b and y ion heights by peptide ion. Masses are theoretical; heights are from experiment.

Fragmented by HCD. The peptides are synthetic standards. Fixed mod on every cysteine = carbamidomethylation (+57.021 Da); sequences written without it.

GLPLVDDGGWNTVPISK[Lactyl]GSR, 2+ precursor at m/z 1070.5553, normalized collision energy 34
171.11 [1.7] [b2+] 175.12 [7.6] [y1+] 262.15 [1.0] [y2+] 268.17 [13.0] [b3+] 319.17 [8.8] [y3+] 381.25 [6.2] [b4+]
480.32 [3.1] [b5+] 519.29 [3.7] [y4+] 606.32 [19.3] [y5+] 719.40 [2.8] [y6+] 816.46 [100.0] [y7+] 915.53 [13.5] [y8+]
985.50 [1.2] [y18++] 1130.62 [20.9] [y10+] 1316.70 [8.1] [y11+] 1324.65 [75.4] [b13+] 1373.72 [7.3] [y12+] 1430.74 [17.6] [y13+]
1545.77 [10.6] [y14+] 1660.79 [20.6] [y15+] 1759.86 [7.2] [y16+] 1872.95 [1.1] [y17+]

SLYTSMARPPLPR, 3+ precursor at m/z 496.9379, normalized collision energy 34
175.12 [20.1] [y1+] 201.12 [14.9] [b2+] 272.17 [4.3] [y2+] 290.18 [1.5] [y5++] 364.19 [1.5] [b3+] 403.75 [1.9] [y7++]
469.27 [2.8] [y8++] 512.79 [19.1] [y9++] 563.31 [44.0] [y10++] 579.36 [19.5] [y5+] 644.85 [100.0] [y11++]

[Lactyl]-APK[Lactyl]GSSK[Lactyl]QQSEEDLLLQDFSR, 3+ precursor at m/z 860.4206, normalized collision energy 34
175.12 [77.6] [y1+] 262.15 [16.0] [y2+] 409.22 [34.6] [y3+] 441.23 [8.1] [b3+] 524.25 [49.0] [y4+] 652.30 [74.5] [y5+]
765.39 [100.0] [y6+] 878.47 [78.8] [y7+] 991.56 [26.1] [y8+] 1218.60 [9.2] [y20++] 1235.63 [45.5] [y10+] 1364.67 [24.1] [y11+]
1451.70 [28.2] [y12+]

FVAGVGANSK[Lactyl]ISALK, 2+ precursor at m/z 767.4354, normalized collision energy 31
147.11 [95.2] [y1+] 247.14 [61.3] [b2+] 260.20 [17.0] [y2+] 318.18 [24.6] [b3+] 331.23 [7.5] [y3+] 375.20 [90.2] [b4+]
418.27 [68.5] [y4+] 474.27 [23.8] [b5+] 502.29 [1.3] [y9++] 531.29 [9.9] [b6+] 531.35 [8.9] [y5+] 580.34 [8.2] [y11++]
637.84 [3.1] [b13++] 731.47 [10.1] [y6+] 803.40 [7.6] [b9+] 818.50 [14.6] [y7+] 932.54 [47.1] [y8+] 1003.52 [1.7] [b10+]
1003.58 [25.3] [y9+] 1060.60 [100.0] [y10+] 1159.67 [18.4] [y11+] 1216.69 [10.5] [y12+] 1287.73 [33.4] [y13+]

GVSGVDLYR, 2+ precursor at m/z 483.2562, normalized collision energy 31
157.10 [62.2] [b2+] 175.12 [100.0] [y1+] 244.13 [9.1] [b3+] 301.15 [8.5] [b4+] 333.18 [5.2] [y5++] 338.18 [13.2] [y2+]
400.22 [7.6] [b5+] 405.21 [0.5] [y7++] 451.27 [22.8] [y3+] 454.75 [4.1] [y8++] 566.29 [32.3] [y4+] 665.36 [18.1] [y5+]
722.38 [13.1] [y6+] 791.39 [0.7] [b8+] 809.42 [64.6] [y7+]

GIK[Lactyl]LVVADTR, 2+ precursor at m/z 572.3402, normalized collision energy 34
171.11 [9.7] [b2+] 175.12 [8.2] [y1+] 276.17 [95.7] [y2+] 371.23 [67.0] [b3+] 391.19 [6.4] [y3+] 462.23 [17.8] [y4+]
484.31 [9.6] [b4+] 487.29 [4.1] [y8++] 561.30 [56.6] [y5+] 583.38 [3.5] [b5+] 660.37 [93.5] [y6+] 682.45 [0.7] [b6+]
773.45 [100.0] [y7+] 973.57 [39.9] [y8+]